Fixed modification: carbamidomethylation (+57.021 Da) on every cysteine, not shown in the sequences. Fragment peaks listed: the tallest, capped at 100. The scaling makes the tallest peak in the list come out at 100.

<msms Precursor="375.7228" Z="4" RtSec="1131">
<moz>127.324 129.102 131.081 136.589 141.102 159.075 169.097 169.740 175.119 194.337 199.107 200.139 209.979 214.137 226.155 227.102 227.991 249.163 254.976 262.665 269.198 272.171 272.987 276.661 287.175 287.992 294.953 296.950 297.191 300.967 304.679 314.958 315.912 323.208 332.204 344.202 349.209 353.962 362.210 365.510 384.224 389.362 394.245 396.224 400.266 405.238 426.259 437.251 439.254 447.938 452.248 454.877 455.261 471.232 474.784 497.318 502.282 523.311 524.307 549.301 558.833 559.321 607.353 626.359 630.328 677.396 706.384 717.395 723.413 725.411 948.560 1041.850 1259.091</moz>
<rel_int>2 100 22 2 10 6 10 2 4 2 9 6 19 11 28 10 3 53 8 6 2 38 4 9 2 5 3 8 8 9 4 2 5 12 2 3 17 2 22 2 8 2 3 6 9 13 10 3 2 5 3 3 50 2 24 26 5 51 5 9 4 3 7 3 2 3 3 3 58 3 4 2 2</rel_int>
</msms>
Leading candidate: SAKPAPPKPEPKPR
Conf.: almost certain
Mods: none
Chemical formula: C68H114N20O18
Calculated mass: 1498.8620 Da
Precursor error: +0.1 ppm
Bond coverage: 13 of 13
From protein: High mobility group nucleosome-binding domain-containing protein 3 (HMGN3, Q15651)
Position in protein: 31-44
Residues the ladder does not order: none
Ions assigned: 131.081 a2; 136.589 y2^2+; 141.102 internal PA-CO; 159.075 b2; 169.097 internal PA; 175.119 y1; 199.107 internal PE-CO; 200.139 internal AK; 226.155 internal KP; 227.102 internal PE; 249.163 y4^2+; 272.171 y2; 276.661 b6^2+; 297.191 internal AKP; 304.679 y5-H2O^2+; 323.208 internal PPK; 349.209 y9^3+; 353.962 y13^4+; 362.210 y6^2+; 384.224 b4; 394.245 internal KPAP; 400.266 y3; 405.238 y11^3+; 426.259 y7^2+; 437.251 b5-H2O; 447.938 y12^3+; 452.248 internal PKPE; 455.261 b5; 474.784 y8^2+; 497.318 y4; 502.282 b10^2+; 523.311 y9^2+; 549.301 internal PPKPE; 558.833 y10^2+; 607.353 y11^2+; 626.359 y5; 677.396 internal PKPEPK; 706.384 y6-NH3; 723.413 y6; 948.560 y8

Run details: Origin (species): Homo sapiens. Acquired with HCD fragmentation.